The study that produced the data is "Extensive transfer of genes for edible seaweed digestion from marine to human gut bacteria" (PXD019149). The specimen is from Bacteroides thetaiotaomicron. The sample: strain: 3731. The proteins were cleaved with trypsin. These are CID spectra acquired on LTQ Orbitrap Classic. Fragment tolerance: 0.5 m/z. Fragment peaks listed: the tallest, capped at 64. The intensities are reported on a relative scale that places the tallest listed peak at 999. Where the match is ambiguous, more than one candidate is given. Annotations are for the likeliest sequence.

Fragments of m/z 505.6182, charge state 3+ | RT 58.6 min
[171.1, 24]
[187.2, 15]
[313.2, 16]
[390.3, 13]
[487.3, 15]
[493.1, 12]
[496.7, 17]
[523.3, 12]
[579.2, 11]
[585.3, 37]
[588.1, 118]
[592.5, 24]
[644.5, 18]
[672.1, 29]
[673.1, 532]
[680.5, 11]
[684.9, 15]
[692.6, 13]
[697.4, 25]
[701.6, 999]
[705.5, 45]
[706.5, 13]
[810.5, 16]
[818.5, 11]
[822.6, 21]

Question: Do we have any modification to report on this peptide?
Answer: No modification to report.

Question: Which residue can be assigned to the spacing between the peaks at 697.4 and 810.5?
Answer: Gap 113.1: leucine or isoleucine (L/I), residue mass 113.1.

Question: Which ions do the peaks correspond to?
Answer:
| m/z | ion |
|---|---|
| 171.1 | b2 |
| 588.1 | y10(2+) |
| 673.1 | y12(2+) |
| 697.4 | b7 |
| 701.6 | y13(2+) |
| 705.5 | y6 |
| 706.5 | y6 M+1 |
| 810.5 | b8 |
| 818.5 | y7 |

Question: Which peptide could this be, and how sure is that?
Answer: IGGIENLIISDKDK
How sure: 99%

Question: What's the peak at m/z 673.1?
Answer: The ion y12(2+) gives the peak at m/z 673.1; it corresponds to the last 12 residues (GIENLIISDKDK), charge 2+.

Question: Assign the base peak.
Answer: At m/z 701.6: y13(2+), corresponding to the last 13 residues (GGIENLIISDKDK), charge 2+.

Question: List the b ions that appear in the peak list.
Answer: b2, b7 and b8.